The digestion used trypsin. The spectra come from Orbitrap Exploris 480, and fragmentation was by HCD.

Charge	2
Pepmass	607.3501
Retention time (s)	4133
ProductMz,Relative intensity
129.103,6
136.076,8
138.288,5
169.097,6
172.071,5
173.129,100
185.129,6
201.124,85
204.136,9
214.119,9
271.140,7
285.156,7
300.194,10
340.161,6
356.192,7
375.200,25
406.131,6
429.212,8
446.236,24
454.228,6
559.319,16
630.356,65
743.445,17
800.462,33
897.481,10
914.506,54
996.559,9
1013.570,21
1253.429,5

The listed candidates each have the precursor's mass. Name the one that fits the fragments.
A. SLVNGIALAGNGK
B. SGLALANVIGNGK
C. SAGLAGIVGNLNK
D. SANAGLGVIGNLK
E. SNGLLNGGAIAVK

(A)

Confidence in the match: strong, 85%
Runners-up: SLVNGIAIAGNGK: very weak, 15%
Fragment ions for the leading candidate:
y2: 204.136
y4: 375.200
y5: 446.236
y6: 559.319
y7: 630.356
y8: 743.445
y9: 800.462
y10: 914.506
y11: 1013.570
b2: 201.124
b3: 300.194
y1-H2O: 129.103
y5-NH3: 429.212
y10-NH3: 897.481
y11-NH3: 996.559
b5-NH3: 454.228
a2: 173.129
internal NG: 172.071
internal IA: 185.129
internal VN: 214.119
internal VNG: 271.140
internal NGI: 285.156
internal NGIA: 356.192